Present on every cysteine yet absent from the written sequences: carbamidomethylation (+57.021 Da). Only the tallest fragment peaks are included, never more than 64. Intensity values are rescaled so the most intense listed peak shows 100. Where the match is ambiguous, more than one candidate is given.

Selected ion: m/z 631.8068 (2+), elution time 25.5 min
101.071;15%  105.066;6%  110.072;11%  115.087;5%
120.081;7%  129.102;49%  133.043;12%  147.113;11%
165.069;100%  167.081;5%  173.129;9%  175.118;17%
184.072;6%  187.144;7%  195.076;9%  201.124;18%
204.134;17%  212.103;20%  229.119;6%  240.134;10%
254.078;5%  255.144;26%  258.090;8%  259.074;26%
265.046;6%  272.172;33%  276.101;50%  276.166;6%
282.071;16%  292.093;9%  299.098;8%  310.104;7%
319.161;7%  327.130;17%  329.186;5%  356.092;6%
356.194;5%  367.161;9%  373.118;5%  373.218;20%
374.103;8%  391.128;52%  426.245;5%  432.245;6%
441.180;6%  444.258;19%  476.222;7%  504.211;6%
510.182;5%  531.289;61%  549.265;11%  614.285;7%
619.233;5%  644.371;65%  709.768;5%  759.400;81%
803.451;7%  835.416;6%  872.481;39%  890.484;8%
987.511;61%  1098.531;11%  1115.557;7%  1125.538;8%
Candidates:
1. M[Oxidation]QDIDLSATPR: 0.99
Modified residues: oxidation on M1 | Molecular formula: C51H87N15O20S | Intensity explained: 63% | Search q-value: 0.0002 | Protein match: Hemopexin (hpxb, A0A1S3MVQ2) | Protein positions: 369-379 | Neutral mass: 1261.599 Da
Ion assignments:
101.071;15% [imm Q]  105.066;6% [?]  110.072;11% [?]  115.087;5% [?]
120.081;7% [?]  129.102;49% [?]  133.043;12% [?]  147.113;11% [?]
165.069;100% [?]  167.081;5% [?]  173.129;9% [int(LS-CO)]  175.118;17% [y(1)]
184.072;6% [?]  187.144;7% [?]  195.076;9% [?]  201.124;18% [int(LS)]
204.134;17% [?]  212.103;20% [b(2)-CH4SO]  229.119;6% [int(DI)]  240.134;10% [?]
254.078;5% [?]  255.144;26% [y(2)-NH3]  258.090;8% [b(2)-H2O]  259.074;26% [b(2)-NH3]
265.046;6% [?]  272.172;33% [y(2)]  276.101;50% [b(2)]  276.166;6% [?]
282.071;16% [?]  292.093;9% [?]  299.098;8% [?]  310.104;7% [?]
319.161;7% [?]  327.130;17% [b(3)-CH4SO]  329.186;5% [?]  356.092;6% [?]
356.194;5% [y(3)-NH3]  367.161;9% [?]  373.118;5% [b(3)-H2O]  373.218;20% [y(3)]
374.103;8% [b(3)-NH3]  391.128;52% [b(3)]  426.245;5% [y(4)-H2O]  432.245;6% [?]
441.180;6% [?]  444.258;19% [y(4)]  476.222;7% [?]  504.211;6% [b(4)]
510.182;5% [?]  531.289;61% [y(5)]  549.265;11% [?]  614.285;7% [?]
619.233;5% [b(5)]  644.371;65% [y(6)]  709.768;5% [?]  759.400;81% [y(7)]
803.451;7% [?]  835.416;6% [?]  872.481;39% [y(8)]  890.484;8% [?]
987.511;61% [y(9)]  1098.531;11% [y(10)-NH3]  1115.557;7% [y(10)]  1125.538;8% [?]

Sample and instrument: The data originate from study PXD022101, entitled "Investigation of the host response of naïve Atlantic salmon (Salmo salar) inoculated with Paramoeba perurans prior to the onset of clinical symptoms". The sample is from Salmo salar. Proteins were cut into peptides with trypsin. Instrument: Q Exactive (fragmentation by HCD).